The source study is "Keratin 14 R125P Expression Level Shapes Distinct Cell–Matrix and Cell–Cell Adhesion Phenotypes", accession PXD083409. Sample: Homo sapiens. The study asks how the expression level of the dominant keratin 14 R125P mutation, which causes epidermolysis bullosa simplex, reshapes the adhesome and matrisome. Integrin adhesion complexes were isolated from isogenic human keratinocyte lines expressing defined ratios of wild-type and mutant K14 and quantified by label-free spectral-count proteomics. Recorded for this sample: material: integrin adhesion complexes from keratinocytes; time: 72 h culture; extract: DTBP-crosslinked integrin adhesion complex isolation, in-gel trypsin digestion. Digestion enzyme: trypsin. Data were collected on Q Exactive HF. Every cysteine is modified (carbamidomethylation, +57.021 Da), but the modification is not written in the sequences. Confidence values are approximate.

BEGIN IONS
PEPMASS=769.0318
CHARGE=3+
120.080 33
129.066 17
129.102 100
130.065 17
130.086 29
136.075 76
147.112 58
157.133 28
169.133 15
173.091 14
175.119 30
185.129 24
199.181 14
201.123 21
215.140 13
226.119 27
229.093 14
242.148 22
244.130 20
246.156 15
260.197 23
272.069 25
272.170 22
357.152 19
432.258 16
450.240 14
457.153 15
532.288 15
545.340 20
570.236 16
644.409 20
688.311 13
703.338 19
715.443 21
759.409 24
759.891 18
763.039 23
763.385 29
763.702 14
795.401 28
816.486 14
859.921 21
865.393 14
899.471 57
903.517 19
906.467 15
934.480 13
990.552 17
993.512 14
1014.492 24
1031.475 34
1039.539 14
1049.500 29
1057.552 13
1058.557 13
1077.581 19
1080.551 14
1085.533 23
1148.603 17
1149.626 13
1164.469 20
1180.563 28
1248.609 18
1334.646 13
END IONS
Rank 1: QCANLQ[+0.9840]AAIADAEQRGEM[+15.9949]ALK
Conf.: moderate
Lower-ranked matches: QCAN[+0.9840]LQAAIADAEQRGEM[+15.9949]ALK, very low
Too few site-determining ions to place the modification firmly.
Neutral mass: 2304.074 Da
Peak labels (best match):
m/z 129.102: y1-H2O
m/z 130.086: y1-NH3
m/z 147.112: y1
m/z 260.197: y2
m/z 272.069: b2-NH3
m/z 457.153: b4-NH3
m/z 570.236: b5-NH3
m/z 759.891: y14^2
m/z 763.039: p-H2O^3
m/z 795.401: y15^2
m/z 859.921: y16^2
m/z 1334.646: y12